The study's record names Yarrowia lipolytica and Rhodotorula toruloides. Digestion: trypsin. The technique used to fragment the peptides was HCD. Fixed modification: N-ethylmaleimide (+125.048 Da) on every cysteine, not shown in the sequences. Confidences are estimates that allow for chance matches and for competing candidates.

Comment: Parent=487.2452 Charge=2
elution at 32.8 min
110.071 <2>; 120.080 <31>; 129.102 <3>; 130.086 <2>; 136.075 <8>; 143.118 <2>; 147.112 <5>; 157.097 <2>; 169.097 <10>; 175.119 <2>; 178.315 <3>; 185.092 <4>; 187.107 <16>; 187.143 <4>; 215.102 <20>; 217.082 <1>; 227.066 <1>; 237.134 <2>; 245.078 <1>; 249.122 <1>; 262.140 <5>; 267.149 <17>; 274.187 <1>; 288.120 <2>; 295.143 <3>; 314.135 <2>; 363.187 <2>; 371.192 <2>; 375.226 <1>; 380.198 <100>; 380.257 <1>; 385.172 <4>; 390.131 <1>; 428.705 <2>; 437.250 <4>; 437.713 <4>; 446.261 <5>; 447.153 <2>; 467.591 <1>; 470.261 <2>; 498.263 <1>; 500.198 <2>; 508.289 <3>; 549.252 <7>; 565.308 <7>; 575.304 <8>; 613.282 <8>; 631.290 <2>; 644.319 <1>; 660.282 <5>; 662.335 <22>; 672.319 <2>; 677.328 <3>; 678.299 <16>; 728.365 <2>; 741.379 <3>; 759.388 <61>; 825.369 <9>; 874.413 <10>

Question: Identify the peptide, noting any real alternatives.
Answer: VDPSEALDK
Probability correct: 99%
Other contenders: -

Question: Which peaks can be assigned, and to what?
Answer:
y1-H2O	129.10
y1-NH3	130.09
y1	147.11
PS-CO internal	157.10
PS internal	185.09
a2	187.11
b2	215.10
SE internal	217.08
y2	262.14
SEA internal	288.12
PSE internal	314.14
y7-H2O(2+)	371.19
y3	375.23
y7(2+)	380.20
PSEA internal	385.17
y8-H2O(2+)	428.71
y8(2+)	437.71
y4	446.26
y5	575.30
PSEALD internal	613.28
y6-H2O	644.32
y6	662.34
y7-H2O	741.38
y7	759.39
y8	874.41